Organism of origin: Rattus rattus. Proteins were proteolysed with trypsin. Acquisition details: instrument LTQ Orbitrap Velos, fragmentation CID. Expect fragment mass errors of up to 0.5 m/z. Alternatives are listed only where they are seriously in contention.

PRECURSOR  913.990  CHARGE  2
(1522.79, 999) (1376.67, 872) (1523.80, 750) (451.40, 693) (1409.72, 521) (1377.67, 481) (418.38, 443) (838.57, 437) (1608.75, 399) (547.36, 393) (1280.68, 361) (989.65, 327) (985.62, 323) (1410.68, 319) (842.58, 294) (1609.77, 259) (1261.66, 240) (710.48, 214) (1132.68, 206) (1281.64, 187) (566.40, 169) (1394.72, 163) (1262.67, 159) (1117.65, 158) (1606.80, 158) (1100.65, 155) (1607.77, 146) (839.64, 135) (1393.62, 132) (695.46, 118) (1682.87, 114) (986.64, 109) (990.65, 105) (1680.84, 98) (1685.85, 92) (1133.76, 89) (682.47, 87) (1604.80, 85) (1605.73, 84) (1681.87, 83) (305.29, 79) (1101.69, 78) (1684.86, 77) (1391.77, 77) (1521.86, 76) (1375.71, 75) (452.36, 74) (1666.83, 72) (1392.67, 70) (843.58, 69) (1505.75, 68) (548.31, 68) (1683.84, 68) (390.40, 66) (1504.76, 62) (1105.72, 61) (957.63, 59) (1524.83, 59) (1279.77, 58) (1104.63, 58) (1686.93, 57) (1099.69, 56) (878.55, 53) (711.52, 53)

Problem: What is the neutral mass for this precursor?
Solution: From (m/z − 1.00728) × 2 we get 1825.965 Da.

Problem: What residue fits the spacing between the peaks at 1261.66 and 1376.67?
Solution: A difference of 115.01 is observed; it matches aspartate (D), residue mass 115.03.

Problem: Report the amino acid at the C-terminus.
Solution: The residue is lysine (K).

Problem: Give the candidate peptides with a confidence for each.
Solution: (itraq8)-IEYQFFEDK(itraq8)
Estimated probability: 0.99
Other possibilities: none

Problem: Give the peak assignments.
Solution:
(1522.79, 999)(n/a) (1376.67, 872)(b8+) (1523.80, 750)(n/a) (451.40, 693)(y1+) (1409.72, 521)(y8+) (1377.67, 481)(b8+ isotope) (418.38, 443)(b1+) (838.57, 437)(b4+) (1608.75, 399)(n/a) (547.36, 393)(b2+) (1280.68, 361)(y7+) (989.65, 327)(y5+) (985.62, 323)(b5+) (1410.68, 319)(y8+ isotope) (842.58, 294)(y4+) (1609.77, 259)(n/a) (1261.66, 240)(b7+) (710.48, 214)(b3+) (1132.68, 206)(b6+) (1281.64, 187)(y7+ isotope) (566.40, 169)(y2+) (1394.72, 163)(n/a) (1262.67, 159)(n/a) (1117.65, 158)(y6+) (1606.80, 158)(n/a) (1100.65, 155)(y6-NH3+) (1607.77, 146)(n/a) (839.64, 135)(b4+ isotope) (1393.62, 132)(n/a) (695.46, 118)(y3+) (1682.87, 114)(n/a) (986.64, 109)(b5+ isotope) (990.65, 105)(y5+ isotope) (1680.84, 98)(n/a) (1685.85, 92)(n/a) (1133.76, 89)(b6+ isotope) (682.47, 87)(a3+) (1604.80, 85)(n/a) (1605.73, 84)(n/a) (1681.87, 83)(n/a) (305.29, 79)(n/a) (1101.69, 78)(y6-NH3+ isotope) (1684.86, 77)(n/a) (1391.77, 77)(y8-H2O+) (1521.86, 76)(n/a) (1375.71, 75)(n/a) (452.36, 74)(y1+ isotope) (1666.83, 72)(n/a) (1392.67, 70)(n/a) (843.58, 69)(y4+ isotope) (1505.75, 68)(n/a) (548.31, 68)(n/a) (1683.84, 68)(n/a) (390.40, 66)(a1+) (1504.76, 62)(n/a) (1105.72, 61)(n/a) (957.63, 59)(a5+) (1524.83, 59)(n/a) (1279.77, 58)(n/a) (1104.63, 58)(a6+) (1686.93, 57)(n/a) (1099.69, 56)(y6-H2O+) (878.55, 53)(n/a) (711.52, 53)(b3+ isotope)

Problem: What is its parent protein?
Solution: UDP-glucose:glycoprotein glucosyltransferase 1 (Uggt1, Q9JLA3, Rattus norvegicus), residues 964 to 972; the same sequence is also encoded elsewhere (other genes: 1).